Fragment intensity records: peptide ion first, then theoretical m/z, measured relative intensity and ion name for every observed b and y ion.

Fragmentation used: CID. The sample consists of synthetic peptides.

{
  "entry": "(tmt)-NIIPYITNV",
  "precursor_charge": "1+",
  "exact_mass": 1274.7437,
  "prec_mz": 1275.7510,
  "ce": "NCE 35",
  "peaks": [[457.297, 29, "b(2)"], [570.381, 100, "b(3)"], [667.434, 3, "b(4)"], [706.377, 21, "y(6)"], [819.461, 6, "y(7)"], [830.497, 32, "b(5)"], [943.581, 58, "b(6)"], [1044.629, 25, "b(7)"], [1158.672, 22, "b(8)"]]
}

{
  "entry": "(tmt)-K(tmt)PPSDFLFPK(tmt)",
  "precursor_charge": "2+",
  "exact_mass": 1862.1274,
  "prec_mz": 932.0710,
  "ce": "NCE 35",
  "peaks": [[376.276, 8, "y(1)"], [473.328, 65, "y(2)"], [492.300, 4, "b(5)²⁺"], [565.834, 2, "b(6)²⁺"], [587.428, 86, "b(1)"], [620.397, 13, "y(3)"], [622.376, 5, "b(7)²⁺"], [638.861, 11, "y(9)²⁺"], [684.481, 1, "b(2)"], [695.910, 7, "b(8)²⁺"], [733.481, 3, "y(4)"], [744.437, 1, "b(9)²⁺"], [868.566, 2, "b(4)"], [880.549, 35, "y(5)"], [983.593, 34, "b(5)"], [995.576, 1, "y(6)"], [1082.608, 4, "y(7)"], [1130.661, 3, "b(6)"], [1179.661, 4, "y(8)"], [1243.745, 16, "b(7)"], [1276.714, 100, "y(9)"], [1390.813, 52, "b(8)"]]
}